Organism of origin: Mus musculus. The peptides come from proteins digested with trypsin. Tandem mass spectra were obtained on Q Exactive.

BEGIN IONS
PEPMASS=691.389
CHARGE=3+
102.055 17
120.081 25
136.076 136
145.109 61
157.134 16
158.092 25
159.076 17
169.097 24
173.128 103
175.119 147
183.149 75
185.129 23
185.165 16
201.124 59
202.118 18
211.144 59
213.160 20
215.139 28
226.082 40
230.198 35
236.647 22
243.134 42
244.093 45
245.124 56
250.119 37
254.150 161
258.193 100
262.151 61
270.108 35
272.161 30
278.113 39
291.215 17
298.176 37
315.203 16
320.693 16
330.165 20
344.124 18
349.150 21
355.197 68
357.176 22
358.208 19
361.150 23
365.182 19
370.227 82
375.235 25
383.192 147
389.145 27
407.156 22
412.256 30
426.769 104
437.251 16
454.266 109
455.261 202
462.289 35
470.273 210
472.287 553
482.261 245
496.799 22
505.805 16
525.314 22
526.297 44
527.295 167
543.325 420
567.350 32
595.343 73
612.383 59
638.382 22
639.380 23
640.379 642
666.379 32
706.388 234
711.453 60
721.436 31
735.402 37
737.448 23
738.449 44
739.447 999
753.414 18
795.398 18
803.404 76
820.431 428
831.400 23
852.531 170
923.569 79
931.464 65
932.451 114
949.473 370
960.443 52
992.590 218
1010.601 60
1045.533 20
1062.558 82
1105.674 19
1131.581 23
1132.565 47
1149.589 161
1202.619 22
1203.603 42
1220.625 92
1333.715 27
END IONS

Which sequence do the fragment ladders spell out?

With m/z 691.389 and charge 3+, the precursor has a neutral mass of 2071.145 Da.

y ladder (C-terminus first), start = water + proton (19.018):
y1 175.119: +156.101 = R
y2 262.151: +87.032 = S
y3 375.235: +113.084 = L/I
y4 472.287: +97.052 = P
y5 543.325: +71.038 = A
y6 706.388: +163.063 = Y
y7 820.431: +114.043 = N
y8 949.473: +129.042 = E
y9 1062.558: +113.085 = L/I
y10 1149.589: +87.031 = S
y11 1220.625: +71.036 = A
y12 1333.715: +113.090 = L/I
Step from the final y ion to the whole peptide (MH+): 738.44 = a gap, not read here

b fragments, read from the N-terminus, starting with one proton (1.007):
b1 258.193: +257.186 = L/I with the terminal +144.10
b3 470.273: +212.080 = a gap that fits D + P (order open)
b4 527.295: +57.022 = G
b5 640.379: +113.084 = L/I
b6 739.447: +99.068 = V
b7 852.531: +113.084 = L/I
b8 923.569: +71.038 = A
b9 1010.601: +87.032 = S

Together the steps give [iTRAQ4plex]-L(212.080 Da)GLVLASLENYAPLSR, with each open stretch written as its mass. L is written for L/I.

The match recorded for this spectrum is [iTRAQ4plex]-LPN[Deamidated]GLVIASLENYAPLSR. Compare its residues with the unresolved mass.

212.080 Da is PN[Deamidated], whose residues add up to 212.080.
The peptide's calculated mass is 2071.144 Da.

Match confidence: 98%
Marked peaks: imm. E (102.055) | imm. Y (136.076) | cleaved tag (145.109) | IA-CO internal (157.134) | y1-NH3 (158.092) | AS internal (159.076) | AP internal (169.097) | SL-CO internal (173.128) | y1 (175.119) | PL-CO internal (183.149) | IA internal (185.129) | LV-CO internal (185.165) | SL internal (201.124) | PL internal (211.144) | LV internal (213.160) | LE-CO internal (215.139) | EN-H2O internal (226.082) | a1 (230.198) | y4++ (236.647) | LE internal (243.134) | EN internal (244.093) | y2-NH3 (245.124) | NY-CO internal (250.119) | IAS-H2O internal (254.150) | b1 (258.193) | y2 (262.151) | PN[Deamidated]G internal (270.108) | IAS internal (272.161) | NY internal (278.113) | PLS internal (298.176) | SLE internal (330.165) | NYA internal (349.150) | LEN internal (357.176) | y3-NH3 (358.208) | y3 (375.235) | PN[Deamidated]GL internal (383.192) | ENY-H2O internal (389.145) | ENY internal (407.156) | y4-NH3 (455.261) | b3 (470.273) | y4 (472.287) | PN[Deamidated]GLV internal (482.261) | y5-H2O (525.314) | y5-NH3 (526.297) | b4 (527.295) | y5 (543.325) | PN[Deamidated]GLVI internal (595.343) | a5 (612.383) | b5 (640.379) | y6 (706.388) | a6 (711.453) | b6-H2O (721.436) | b6 (739.447) | y7-NH3 (803.404) | y7 (820.431) | b7 (852.531) | b8 (923.569) | y8-H2O (931.464) | y8-NH3 (932.451) | y8 (949.473) | b9-H2O (992.590) | b9 (1010.601) | y9-NH3 (1045.533) | y9 (1062.558) | b10-H2O (1105.674) | y10-H2O (1131.581) | y10-NH3 (1132.565) | y10 (1149.589) | y11-H2O (1202.619) | y11-NH3 (1203.603) | y11 (1220.625) | y12 (1333.715)